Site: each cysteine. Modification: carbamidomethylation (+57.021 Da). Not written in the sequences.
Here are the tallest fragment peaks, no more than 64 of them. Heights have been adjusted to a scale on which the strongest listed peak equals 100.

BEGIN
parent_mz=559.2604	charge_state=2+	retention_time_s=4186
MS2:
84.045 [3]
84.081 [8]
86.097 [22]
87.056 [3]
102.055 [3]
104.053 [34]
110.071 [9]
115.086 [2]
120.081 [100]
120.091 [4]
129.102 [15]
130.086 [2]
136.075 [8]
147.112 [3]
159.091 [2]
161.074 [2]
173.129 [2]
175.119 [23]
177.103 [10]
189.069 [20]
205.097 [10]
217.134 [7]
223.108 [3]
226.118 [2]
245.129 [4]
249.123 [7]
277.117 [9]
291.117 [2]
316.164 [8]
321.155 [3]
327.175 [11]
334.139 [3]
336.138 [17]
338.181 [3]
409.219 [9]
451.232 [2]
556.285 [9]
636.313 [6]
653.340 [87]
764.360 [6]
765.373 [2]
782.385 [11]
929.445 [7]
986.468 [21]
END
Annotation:
175.119,y1 +R
338.181,y2 +Y
409.219,y3 +A
556.285,y4 +F
653.340,y5 +P
327.175,y5++
782.385,y6 +E
929.445,y7 +F
986.468,y8 +G
189.069,b2 +MG
336.138,b3 +F
321.155,y2-NH3
636.313,y5-NH3
764.360,y6-H2O
161.074,a2
177.103,int. GF-CO
205.097,int. GF
217.134,int. PF-CO
245.129,int. PF
249.123,int. FE-CO
277.117,int. FE
316.164,int. PFA
334.139,int. GFE
84.045,imm(E-H2O)
102.055,imm(E)
104.053,imm(M)
120.081,imm(F)
136.075,imm(Y)
Ranked matches:
- MGFEPFAYR: 0.99
Molecular formula: C53H72N12O13S
Theoretical neutral mass: 1116.5063 Da
Precursor error: -0.0 ppm
Share of listed intensity explained: 84%
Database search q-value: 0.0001
Source protein: 4-hydroxyphenylpyruvate dioxygenase (DPMN_100231, A0A9D4LGE7)
Organism: Dreissena polymorpha
Residues the ladder does not order: none

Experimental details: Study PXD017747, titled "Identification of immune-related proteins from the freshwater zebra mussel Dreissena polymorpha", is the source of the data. This one is from Dreissena polymorpha. The digestion used trypsin. Spectrometer: Q Exactive HF.